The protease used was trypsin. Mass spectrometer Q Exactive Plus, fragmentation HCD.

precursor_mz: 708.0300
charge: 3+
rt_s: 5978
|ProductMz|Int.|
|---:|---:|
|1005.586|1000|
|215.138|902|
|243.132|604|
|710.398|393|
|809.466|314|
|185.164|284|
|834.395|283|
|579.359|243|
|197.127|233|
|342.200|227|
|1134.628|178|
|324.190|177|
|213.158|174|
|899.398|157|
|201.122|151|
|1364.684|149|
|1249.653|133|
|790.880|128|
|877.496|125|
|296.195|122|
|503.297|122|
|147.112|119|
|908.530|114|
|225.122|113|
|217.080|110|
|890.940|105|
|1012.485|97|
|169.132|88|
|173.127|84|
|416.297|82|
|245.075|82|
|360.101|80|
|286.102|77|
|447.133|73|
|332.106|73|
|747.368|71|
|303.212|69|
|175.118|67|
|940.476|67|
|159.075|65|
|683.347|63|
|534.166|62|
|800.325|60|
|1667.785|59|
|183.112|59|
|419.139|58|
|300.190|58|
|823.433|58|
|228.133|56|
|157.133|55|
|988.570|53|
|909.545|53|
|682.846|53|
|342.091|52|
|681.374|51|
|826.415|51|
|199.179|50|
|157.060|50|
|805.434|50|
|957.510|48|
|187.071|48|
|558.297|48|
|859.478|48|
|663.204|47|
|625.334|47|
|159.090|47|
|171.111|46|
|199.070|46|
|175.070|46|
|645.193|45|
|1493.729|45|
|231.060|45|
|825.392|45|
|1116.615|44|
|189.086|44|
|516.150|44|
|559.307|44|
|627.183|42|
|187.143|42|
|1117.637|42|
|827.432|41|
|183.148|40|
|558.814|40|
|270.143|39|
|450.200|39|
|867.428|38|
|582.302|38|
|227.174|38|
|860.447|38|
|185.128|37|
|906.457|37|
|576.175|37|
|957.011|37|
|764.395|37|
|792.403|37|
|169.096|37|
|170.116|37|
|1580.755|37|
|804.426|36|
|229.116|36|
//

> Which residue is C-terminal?
Lysine (K)

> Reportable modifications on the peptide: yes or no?
Yes. Present: deamidation on N8.

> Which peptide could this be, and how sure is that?
EIVLSSEN[Deamidated]DEPVVMYLRK
ID confidence: 99%

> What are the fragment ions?
147.11 (y1); 157.06 (internal SS-H2O); 169.13 (internal PV-CO); 173.13 (internal LS-CO); 175.07 (internal SS); 183.11 (internal LS-H2O); 185.16 (internal IV-CO); 189.09 (internal SE-CO); 197.13 (internal PV); 199.07 (internal SE-H2O); 201.12 (internal LS); 213.16 (internal IV); 215.14 (a2); 217.08 (internal SE); 225.12 (b2-H2O); 231.06 (internal N[Deamidated]D); 243.13 (b2); 245.08 (internal EN[Deamidated]); 296.20 (internal PVV); 300.19 (internal VLS); 303.21 (y2); 324.19 (b3-H2O); 332.11 (internal SEN[Deamidated]); 342.09 (internal EN[Deamidated]D-H2O); 342.20 (b3); 360.10 (internal EN[Deamidated]D); 416.30 (y3); 419.14 (internal SSEN[Deamidated]); 447.13 (internal SEN[Deamidated]D); 503.30 (y8 2+); 558.81 (y9-H2O 2+); 559.31 (y9-NH3 2+); 579.36 (y4); 625.33 (y10 2+); 682.85 (y11 2+); 683.35 (y11 2+ 13C); 710.40 (y5); 747.37 (y12 2+); 790.88 (y13 2+); 809.47 (y6); 825.39 (y14-H2O 2+); 834.40 (y14 2+); 890.94 (y15 2+); 908.53 (y7); 940.48 (y16 2+); 988.57 (y8-NH3); 1005.59 (y8); 1116.62 (y9-H2O); 1134.63 (y9); 1249.65 (y10); 1364.68 (y11); 1493.73 (y12); 1580.76 (y13); 1667.79 (y14)

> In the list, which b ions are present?
b2 and b3.